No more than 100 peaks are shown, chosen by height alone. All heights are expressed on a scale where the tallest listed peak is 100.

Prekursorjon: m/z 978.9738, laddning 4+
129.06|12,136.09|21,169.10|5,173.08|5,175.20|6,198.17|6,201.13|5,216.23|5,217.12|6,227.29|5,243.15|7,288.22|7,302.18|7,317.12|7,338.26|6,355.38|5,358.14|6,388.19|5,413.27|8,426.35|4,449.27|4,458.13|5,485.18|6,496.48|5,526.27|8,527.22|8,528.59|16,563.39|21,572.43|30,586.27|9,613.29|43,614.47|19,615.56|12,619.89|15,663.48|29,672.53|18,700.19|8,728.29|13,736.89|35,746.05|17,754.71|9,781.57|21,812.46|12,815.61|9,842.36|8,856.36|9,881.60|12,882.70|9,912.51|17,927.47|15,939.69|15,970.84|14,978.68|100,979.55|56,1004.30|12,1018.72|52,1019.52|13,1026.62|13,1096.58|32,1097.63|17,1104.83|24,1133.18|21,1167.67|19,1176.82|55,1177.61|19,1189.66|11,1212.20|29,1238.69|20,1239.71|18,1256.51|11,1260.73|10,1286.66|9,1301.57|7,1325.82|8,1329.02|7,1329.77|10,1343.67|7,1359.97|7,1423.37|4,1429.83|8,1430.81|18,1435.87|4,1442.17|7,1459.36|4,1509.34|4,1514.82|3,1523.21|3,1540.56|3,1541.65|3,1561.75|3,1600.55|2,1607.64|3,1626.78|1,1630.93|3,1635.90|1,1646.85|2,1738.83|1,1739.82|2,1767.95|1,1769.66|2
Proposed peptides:
1. [-17.0265]-QIIANHHMQSISFASGGDPDTAEYVAYVAKDPVNQR 99%
Modified residues: cyclisation to pyroglutamate on the N-terminus
Formula: C171H258N48O56S
Calculated mass: 3911.8537 Da
Explained intensity: 45%
From protein: SHC-transforming protein 1 (SHC1, P29353)
Protein's organism: Homo sapiens
Measured neutral mass: 3911.866 Da
Peak identities: 175.20 (y_1) | 613.29 (y_5) | 728.29 (y_6) | 856.36 (y_7) | 927.47 (y_8) | 1026.62 (y_9) | 1189.66 (y_10) | 1260.73 (y_11) | 1359.97 (y_12) | 912.51 (y_16^2) | 1018.72 (y_18^2) | 1104.83 (y_20^2) | 736.89 (y_20^3) | 1133.18 (y_21^2) | 1176.82 (y_22^2) | 1212.20 (y_23^2) | 1329.02 (y_25^2) | 338.26 (b_3) | 572.43 (b_10^2) | 1256.51 (b_11) | 1343.67 (b_12) | 672.53 (b_12^2) | 746.05 (b_13^2) | 1561.75 (b_14) | 781.57 (b_14^2) | 939.69 (b_18^2) | 1238.69 (b_11-18) | 1630.93 (b_15-18) | 1739.82 (b_33-18^2) | 136.09 (immonium Y) | 614.47 (y_5 isotope) | 1239.71 (b_11-18 isotope)

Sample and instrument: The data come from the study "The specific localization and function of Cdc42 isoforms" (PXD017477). Sample source (organism): Homo sapiens. Sample conditions: strain: HEK; material: cell lysate; extract: GFP-Trap immunoprecipitation, on-bead trypsin/LysC digest; time: 2 days after transfection. The proteins had been digested by trypsin. Spectra from Orbitrap Fusion, fragmentation method HCD. Fragments were measured at unit resolution, so match them within 0.5 m/z.